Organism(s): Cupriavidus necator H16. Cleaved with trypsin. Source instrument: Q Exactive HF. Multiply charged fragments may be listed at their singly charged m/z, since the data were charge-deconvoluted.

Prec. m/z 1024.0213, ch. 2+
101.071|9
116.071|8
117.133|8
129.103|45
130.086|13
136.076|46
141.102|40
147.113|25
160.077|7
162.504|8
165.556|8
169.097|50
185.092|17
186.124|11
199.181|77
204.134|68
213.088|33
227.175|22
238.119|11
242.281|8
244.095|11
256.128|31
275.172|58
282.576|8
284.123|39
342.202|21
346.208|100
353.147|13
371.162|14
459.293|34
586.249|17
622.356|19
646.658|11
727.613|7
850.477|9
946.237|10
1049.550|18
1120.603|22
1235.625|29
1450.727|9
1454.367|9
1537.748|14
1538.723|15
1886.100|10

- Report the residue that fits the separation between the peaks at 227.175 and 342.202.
  The match is aspartate (D): gap 115.027, residue mass 115.027.

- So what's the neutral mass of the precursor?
  A neutral mass of 2046.028 Da follows from (m/z − 1.00728) × 2.

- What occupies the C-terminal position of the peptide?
  Lysine [K].

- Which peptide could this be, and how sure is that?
  LIDPASNTDAAQDLYIAAGK
Confidence: 0.99

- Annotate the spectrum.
  101.071 -> immonium Q | 129.103 -> y1-H2O+ | 130.086 -> y1-NH3+ | 136.076 -> immonium Y | 141.102 -> int. PA-CO | 147.113 -> y1+ | 169.097 -> int. PA | 185.092 -> int. DP-CO | 186.124 -> y2-H2O+ | 199.181 -> a2+ | 204.134 -> y2+ | 213.088 -> int. DP | 227.175 -> b2+ | 238.119 -> int. PAS-H2O | 244.095 -> int. QD | 256.128 -> int. PAS | 275.172 -> y3+ | 284.123 -> int. DPA | 342.202 -> b3+ | 346.208 -> y4+ | 459.293 -> y5+ | 586.249 -> int. PASNTD | 622.356 -> y6+ | 1049.550 -> y10+ | 1120.603 -> y11+ | 1235.625 -> y12+ | 1450.727 -> y14+ | 1537.748 -> y15+

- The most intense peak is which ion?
  m/z 346.208, ion y4+, the last 4 residues (AAGK), charge 1+.

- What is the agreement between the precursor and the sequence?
  The calculated m/z equals 1024.0208; accordingly, the error equals +0.5 ppm.

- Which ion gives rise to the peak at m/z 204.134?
  The ion observed at m/z 204.134 is y2+. It represents the last 2 residues (GK), charge 1+.